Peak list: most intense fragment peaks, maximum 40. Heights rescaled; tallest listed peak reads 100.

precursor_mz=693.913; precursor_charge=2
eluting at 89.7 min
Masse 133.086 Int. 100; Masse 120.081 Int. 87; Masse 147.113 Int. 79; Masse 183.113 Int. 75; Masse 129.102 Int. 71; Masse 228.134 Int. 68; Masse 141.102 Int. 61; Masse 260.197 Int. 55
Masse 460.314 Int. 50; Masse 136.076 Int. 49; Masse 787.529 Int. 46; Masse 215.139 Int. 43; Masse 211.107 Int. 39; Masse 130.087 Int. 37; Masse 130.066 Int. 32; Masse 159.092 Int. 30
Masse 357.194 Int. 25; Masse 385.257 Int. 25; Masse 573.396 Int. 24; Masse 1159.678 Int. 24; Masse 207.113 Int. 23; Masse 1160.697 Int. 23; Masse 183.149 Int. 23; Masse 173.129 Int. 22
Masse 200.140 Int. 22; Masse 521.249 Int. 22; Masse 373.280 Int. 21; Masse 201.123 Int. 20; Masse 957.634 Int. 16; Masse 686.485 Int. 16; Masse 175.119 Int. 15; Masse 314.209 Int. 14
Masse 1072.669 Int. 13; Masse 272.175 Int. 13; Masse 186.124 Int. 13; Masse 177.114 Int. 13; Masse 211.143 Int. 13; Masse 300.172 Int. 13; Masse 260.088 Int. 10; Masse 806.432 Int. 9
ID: LNSDGLTLLSLLK - 0.99
Molecular formula: C62H111N15O20; Calculated monoisotopic mass: 1385.8130 Da; Intensity explained: 43%; Bond coverage: 10 of 12; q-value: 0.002; Precursor neutral mass: 1385.811 Da; Peptide ends: one end was not made by the enzyme; Residues the ladder does not order: L1-N2, G5-L6
Annotated peaks:
129.102  y1-H2O
130.087  y1-NH3
147.113  y1
200.140  a2
211.107  b2-NH3
228.134  b2
260.088  int SDG
260.197  y2
314.209  int LLS
373.280  y3
460.314  y4
573.396  y5
686.485  y6
787.529  y7
957.634  y9
1072.669  y10

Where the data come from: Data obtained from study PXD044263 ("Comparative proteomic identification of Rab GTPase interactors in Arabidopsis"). Source organism: Arabidopsis thaliana. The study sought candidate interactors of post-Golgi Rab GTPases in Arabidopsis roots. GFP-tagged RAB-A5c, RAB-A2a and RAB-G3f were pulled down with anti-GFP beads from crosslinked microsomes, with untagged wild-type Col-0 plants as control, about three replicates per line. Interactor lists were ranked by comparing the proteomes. Protein digestion was performed with trypsin. The spectra were recorded on Q Exactive.